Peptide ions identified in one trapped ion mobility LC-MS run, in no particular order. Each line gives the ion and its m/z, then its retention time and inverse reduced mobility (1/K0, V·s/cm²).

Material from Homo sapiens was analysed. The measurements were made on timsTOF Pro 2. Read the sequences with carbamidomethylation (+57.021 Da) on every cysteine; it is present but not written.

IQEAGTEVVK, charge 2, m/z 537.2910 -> 1/K0 0.852, RT 16.7 min
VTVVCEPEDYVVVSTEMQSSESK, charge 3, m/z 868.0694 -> 1/K0 1.076, RT 42.4 min
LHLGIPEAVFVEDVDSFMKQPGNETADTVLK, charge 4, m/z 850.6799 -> 1/K0 0.920, RT 52.5 min
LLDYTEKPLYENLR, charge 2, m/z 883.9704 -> 1/K0 1.139, RT 37.6 min
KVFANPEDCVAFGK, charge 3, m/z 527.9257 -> 1/K0 0.808, RT 29.8 min
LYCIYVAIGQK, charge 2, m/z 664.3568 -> 1/K0 1.002, RT 39.9 min
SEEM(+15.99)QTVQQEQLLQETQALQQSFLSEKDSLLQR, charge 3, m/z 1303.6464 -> 1/K0 1.222, RT 51.1 min
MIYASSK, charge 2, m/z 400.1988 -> 1/K0 0.759, RT 11.6 min
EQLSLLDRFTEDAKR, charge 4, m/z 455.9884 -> 1/K0 0.771, RT 37.3 min
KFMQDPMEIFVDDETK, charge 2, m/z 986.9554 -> 1/K0 1.170, RT 44.9 min
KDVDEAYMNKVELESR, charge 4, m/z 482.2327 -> 1/K0 0.798, RT 25.8 min
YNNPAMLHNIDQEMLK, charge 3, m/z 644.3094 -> 1/K0 0.885, RT 36.8 min
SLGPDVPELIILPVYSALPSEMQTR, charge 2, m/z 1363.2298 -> 1/K0 1.380, RT 56.8 min
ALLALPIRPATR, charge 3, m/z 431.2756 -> 1/K0 0.797, RT 37.6 min
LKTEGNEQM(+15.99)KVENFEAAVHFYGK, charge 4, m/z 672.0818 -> 1/K0 0.942, RT 33.1 min
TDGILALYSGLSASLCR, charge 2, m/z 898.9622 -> 1/K0 1.211, RT 52.1 min
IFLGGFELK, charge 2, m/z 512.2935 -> 1/K0 0.866, RT 44.8 min
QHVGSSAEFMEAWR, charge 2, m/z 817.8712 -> 1/K0 1.027, RT 32.9 min
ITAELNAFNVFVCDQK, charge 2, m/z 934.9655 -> 1/K0 1.140, RT 47.6 min
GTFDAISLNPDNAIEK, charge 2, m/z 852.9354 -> 1/K0 1.091, RT 41.7 min
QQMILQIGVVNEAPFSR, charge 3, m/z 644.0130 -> 1/K0 0.952, RT 47.2 min
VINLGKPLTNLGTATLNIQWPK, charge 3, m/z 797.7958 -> 1/K0 1.062, RT 49.0 min
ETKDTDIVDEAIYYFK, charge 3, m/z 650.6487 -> 1/K0 0.939, RT 47.3 min
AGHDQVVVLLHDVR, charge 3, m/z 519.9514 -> 1/K0 0.825, RT 30.2 min
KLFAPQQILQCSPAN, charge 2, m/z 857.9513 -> 1/K0 1.103, RT 40.3 min
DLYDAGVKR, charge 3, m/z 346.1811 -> 1/K0 0.725, RT 17.6 min
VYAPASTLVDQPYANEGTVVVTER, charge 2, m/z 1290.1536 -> 1/K0 1.323, RT 41.7 min
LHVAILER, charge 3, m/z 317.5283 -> 1/K0 0.712, RT 26.9 min
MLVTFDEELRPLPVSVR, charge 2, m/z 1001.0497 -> 1/K0 1.242, RT 46.1 min
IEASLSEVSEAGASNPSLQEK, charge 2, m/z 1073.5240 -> 1/K0 1.197, RT 35.0 min
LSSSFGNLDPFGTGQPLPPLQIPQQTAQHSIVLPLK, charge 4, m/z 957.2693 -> 1/K0 1.166, RT 52.9 min
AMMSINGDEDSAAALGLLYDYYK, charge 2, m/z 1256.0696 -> 1/K0 1.325, RT 52.1 min
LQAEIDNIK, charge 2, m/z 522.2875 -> 1/K0 0.867, RT 25.1 min
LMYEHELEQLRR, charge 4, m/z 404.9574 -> 1/K0 0.751, RT 29.8 min